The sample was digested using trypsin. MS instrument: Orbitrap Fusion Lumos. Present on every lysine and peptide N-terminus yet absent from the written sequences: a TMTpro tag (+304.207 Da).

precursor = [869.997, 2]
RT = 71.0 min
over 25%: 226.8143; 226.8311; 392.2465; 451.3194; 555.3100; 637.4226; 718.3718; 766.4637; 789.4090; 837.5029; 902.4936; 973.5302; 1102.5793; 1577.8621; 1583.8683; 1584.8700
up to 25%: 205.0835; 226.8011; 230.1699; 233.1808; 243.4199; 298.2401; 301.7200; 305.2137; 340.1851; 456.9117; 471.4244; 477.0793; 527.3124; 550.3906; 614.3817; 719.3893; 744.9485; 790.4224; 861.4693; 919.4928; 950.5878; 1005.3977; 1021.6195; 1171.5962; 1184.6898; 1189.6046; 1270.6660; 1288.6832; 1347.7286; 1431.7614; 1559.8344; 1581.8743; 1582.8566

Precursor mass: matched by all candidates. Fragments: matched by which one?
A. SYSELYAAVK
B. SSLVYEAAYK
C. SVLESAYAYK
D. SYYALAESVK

D. b and y ions matched to peaks: 8 for A, 5 for B, 5 for C and 17 for D.

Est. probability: 0.99
Marked peaks: 305.2137: cleaved tag; 392.2465: b(1); 451.3194: y(1); 527.3124: a(2); 550.3906: y(2); 555.3100: b(2); 637.4226: y(3); 718.3718: b(3); 766.4637: y(4); 789.4090: b(4); 837.5029: y(5); 902.4936: b(5); 950.5878: y(6); 973.5302: b(6); 1021.6195: y(7); 1102.5793: b(7); 1171.5962: b(8)-H2O; 1184.6898: y(8); 1189.6046: b(8); 1270.6660: b(9)-H2O; 1288.6832: b(9)